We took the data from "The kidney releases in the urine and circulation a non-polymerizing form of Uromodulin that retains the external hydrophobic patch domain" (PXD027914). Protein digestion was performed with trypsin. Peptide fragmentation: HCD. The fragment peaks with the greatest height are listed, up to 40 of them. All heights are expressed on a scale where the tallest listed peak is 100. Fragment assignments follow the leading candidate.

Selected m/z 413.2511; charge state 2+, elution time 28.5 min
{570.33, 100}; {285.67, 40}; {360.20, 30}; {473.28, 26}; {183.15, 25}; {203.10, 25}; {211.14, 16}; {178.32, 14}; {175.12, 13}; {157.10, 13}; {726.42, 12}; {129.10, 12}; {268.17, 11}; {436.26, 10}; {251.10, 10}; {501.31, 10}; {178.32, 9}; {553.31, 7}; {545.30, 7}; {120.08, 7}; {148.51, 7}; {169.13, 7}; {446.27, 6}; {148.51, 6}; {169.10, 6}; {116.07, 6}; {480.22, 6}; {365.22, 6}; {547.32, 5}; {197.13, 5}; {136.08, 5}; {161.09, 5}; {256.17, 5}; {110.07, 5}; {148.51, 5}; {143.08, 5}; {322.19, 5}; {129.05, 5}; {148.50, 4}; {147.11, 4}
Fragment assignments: [(570.33, "y5"), (285.67, "y5(2+)"), (360.20, "y3"), (473.28, "y4"), (183.15, "internal-PI-CO"), (211.14, "internal-PI"), (175.12, "y1"), (157.10, "b2"), (726.42, "y7"), (129.10, "a2"), (553.31, "y5-NH3"), (169.13, "internal-VP-CO"), (197.13, "internal-VP"), (256.17, "b3")]
Sequence: VGVPIANR
How sure: 99%
Formula: C36H64N12O10; Error: +1.0 ppm; Matched intensity: 62%; Bonds covered: 6 of 7; Observed mass: 824.488 Da